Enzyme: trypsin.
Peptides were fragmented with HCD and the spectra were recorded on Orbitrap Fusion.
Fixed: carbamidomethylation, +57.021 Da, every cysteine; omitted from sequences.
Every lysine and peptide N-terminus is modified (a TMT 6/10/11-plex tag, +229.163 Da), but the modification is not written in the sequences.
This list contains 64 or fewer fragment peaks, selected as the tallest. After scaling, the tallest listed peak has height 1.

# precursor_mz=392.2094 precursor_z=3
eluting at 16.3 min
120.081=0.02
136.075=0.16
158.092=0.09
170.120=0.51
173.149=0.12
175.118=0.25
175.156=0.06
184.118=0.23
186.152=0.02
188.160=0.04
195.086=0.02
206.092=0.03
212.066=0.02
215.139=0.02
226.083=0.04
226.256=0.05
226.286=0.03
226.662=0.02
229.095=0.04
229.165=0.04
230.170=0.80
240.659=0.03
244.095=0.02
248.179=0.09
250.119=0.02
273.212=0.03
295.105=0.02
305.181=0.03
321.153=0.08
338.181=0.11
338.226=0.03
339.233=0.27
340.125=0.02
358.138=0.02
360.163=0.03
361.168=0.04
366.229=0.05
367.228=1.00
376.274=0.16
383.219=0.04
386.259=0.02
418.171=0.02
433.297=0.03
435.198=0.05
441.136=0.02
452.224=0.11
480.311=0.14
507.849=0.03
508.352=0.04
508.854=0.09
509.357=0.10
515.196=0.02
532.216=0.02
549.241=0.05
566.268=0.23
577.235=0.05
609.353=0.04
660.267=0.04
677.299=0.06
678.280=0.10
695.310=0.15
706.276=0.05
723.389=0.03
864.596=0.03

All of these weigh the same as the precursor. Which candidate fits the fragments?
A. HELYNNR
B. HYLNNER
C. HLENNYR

Choose C, HLENNYR.

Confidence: high
Annotated peaks: 175.118 (y(1)), 338.181 (y(2)), 452.224 (y(3)), 566.268 (y(4)), 695.310 (y(5)), 367.228 (b(1)), 184.118 (b(1)^2+), 480.311 (b(2)), 240.659 (b(2)^2+), 609.353 (b(3)), 305.181 (b(3)^2+), 158.092 (y(1)-17), 321.153 (y(2)-17), 435.198 (y(3)-17), 549.241 (y(4)-17), 677.299 (y(5)-18), 678.280 (y(5)-17), 339.233 (a(1)), 229.095 (internal NN), 136.075 (Imm-Y), 230.170 (tag ion)